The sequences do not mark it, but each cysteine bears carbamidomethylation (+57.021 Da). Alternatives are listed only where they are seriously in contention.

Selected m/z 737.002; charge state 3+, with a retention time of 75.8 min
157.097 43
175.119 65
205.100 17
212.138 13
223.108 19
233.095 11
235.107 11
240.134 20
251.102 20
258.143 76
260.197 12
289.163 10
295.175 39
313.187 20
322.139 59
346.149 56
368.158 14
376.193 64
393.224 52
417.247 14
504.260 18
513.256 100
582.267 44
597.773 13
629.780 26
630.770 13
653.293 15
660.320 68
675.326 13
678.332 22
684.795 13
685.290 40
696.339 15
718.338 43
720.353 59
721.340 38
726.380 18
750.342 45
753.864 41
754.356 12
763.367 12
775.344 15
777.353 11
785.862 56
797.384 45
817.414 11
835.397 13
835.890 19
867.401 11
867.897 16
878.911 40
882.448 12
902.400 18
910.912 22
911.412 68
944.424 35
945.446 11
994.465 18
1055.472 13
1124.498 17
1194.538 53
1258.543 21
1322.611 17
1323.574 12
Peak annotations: y4 at 513.26; b3 at 258.14; y5 at 660.32; y7 at 911.41; y1 at 175.12; y3 at 376.19; int SYA at 322.14; y13(2+) at 785.86; y10-64 at 1194.54; y12(2+) at 750.34; y6 at 797.38; b2 at 157.10; y13-64(2+) at 753.86; y15-64(2+) at 878.91; y11-17(2+) at 685.29; y10(2+) at 629.78; y15(2+) at 910.91; y10 at 1258.54; b3-18 at 240.13; int SY at 251.10; int ALQ at 313.19; int SY-28 at 223.11; y15-17(2+) at 902.40; y8-64 at 994.47; int TM-28 at 205.10; y14(2+) 13C at 867.90; b14(2+) at 775.34; y10-64(2+) at 597.77; y18(2+) at 1055.47; y11-18(2+) at 684.80; y14-64(2+) at 835.40; int TM at 233.10; y14(2+) at 867.40; int YA at 235.11; y13-17(2+) at 777.35; y2 at 289.16
Hits:
1. VGTMSYALQAEM(+15.99)NHFHSNR [very strong, 99%]
Mods: oxidation on M12; Monoisotopic mass: 2207.9841 Da; Matched intensity: 65%; Bond coverage: 15 of 18; From protein: Sorting nexin-9 (Snx9, Q91VH2); Protein positions: 541-559; Measured neutral mass: 2207.984 Da; Order not fixed by the main ion series: L8-Q9, A10-M12

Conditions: The specimen is from Mus musculus. Recorded for this sample: strain: Pkd1 flox/flox; Pax8rtTA; TetOCre; material: primary kidney cell culture; extract: anti-Anks3 immunoprecipitate, 75 kDa gel band. The sample was digested using trypsin. Instrument = Q Exactive Plus.